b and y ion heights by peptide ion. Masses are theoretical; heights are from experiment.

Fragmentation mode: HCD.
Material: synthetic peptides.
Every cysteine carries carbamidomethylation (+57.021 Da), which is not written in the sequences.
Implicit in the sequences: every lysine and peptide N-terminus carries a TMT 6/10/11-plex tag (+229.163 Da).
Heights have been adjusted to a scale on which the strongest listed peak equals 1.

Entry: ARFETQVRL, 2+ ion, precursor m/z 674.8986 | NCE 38
mass_to_charge: 132.102 abundance: 0.04 ion: y(1)
mass_to_charge: 288.203 abundance: 0.12 ion: y(2)
mass_to_charge: 301.207 abundance: 0.12 ion: b(1)
mass_to_charge: 367.213 abundance: 0.10 ion: b(4)^2
mass_to_charge: 387.271 abundance: 0.10 ion: y(3)
mass_to_charge: 457.308 abundance: 0.21 ion: b(2)
mass_to_charge: 481.766 abundance: 0.45 ion: b(6)^2
mass_to_charge: 515.330 abundance: 0.04 ion: y(4)
mass_to_charge: 524.799 abundance: 0.04 ion: y(8)^2
mass_to_charge: 531.301 abundance: 0.33 ion: b(7)^2
mass_to_charge: 609.351 abundance: 1.00 ion: b(8)^2
mass_to_charge: 616.378 abundance: 0.46 ion: y(5)
mass_to_charge: 733.419 abundance: 0.34 ion: b(4)
mass_to_charge: 745.420 abundance: 0.06 ion: y(6)
mass_to_charge: 834.467 abundance: 0.08 ion: b(5)
mass_to_charge: 892.489 abundance: 0.28 ion: y(7)
mass_to_charge: 962.526 abundance: 0.19 ion: b(6)
mass_to_charge: 1061.594 abundance: 0.30 ion: b(7)

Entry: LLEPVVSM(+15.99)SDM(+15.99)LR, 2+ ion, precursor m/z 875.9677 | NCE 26
mass_to_charge: 175.119 abundance: 0.09 ion: y(1)
mass_to_charge: 288.203 abundance: 0.02 ion: y(2)
mass_to_charge: 343.254 abundance: 0.41 ion: b(1)
mass_to_charge: 435.238 abundance: 0.22 ion: y(3)
mass_to_charge: 456.338 abundance: 0.30 ion: b(2)
mass_to_charge: 550.265 abundance: 0.01 ion: y(4)
mass_to_charge: 583.781 abundance: 0.02 ion: y(10)^2
mass_to_charge: 585.381 abundance: 1.00 ion: b(3)
mass_to_charge: 682.434 abundance: 0.02 ion: b(4)
mass_to_charge: 781.502 abundance: 0.10 ion: b(5)
mass_to_charge: 871.365 abundance: 0.06 ion: y(7)
mass_to_charge: 880.570 abundance: 0.15 ion: b(6)
mass_to_charge: 967.603 abundance: 0.03 ion: b(7)
mass_to_charge: 970.433 abundance: 0.03 ion: y(8)
mass_to_charge: 1166.554 abundance: 0.36 ion: y(10)
mass_to_charge: 1295.597 abundance: 0.09 ion: y(11)
mass_to_charge: 1316.697 abundance: 0.10 ion: b(10)
mass_to_charge: 1408.681 abundance: 0.11 ion: y(12)
mass_to_charge: 1576.816 abundance: 0.02 ion: b(12)

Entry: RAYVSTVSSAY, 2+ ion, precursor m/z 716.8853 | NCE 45
mass_to_charge: 182.081 abundance: 1.00 ion: y(1)
mass_to_charge: 253.118 abundance: 0.25 ion: y(2)
mass_to_charge: 386.271 abundance: 0.27 ion: b(1)
mass_to_charge: 403.740 abundance: 0.40 ion: b(5)^2
mass_to_charge: 454.264 abundance: 0.58 ion: b(6)^2
mass_to_charge: 457.308 abundance: 0.09 ion: b(2)
mass_to_charge: 503.798 abundance: 0.13 ion: b(7)^2
mass_to_charge: 547.314 abundance: 0.12 ion: b(8)^2
mass_to_charge: 620.372 abundance: 0.17 ion: b(3)
mass_to_charge: 719.440 abundance: 0.15 ion: b(4)
mass_to_charge: 806.472 abundance: 0.17 ion: b(5)
mass_to_charge: 907.520 abundance: 0.29 ion: b(6)
mass_to_charge: 1006.588 abundance: 0.04 ion: b(7)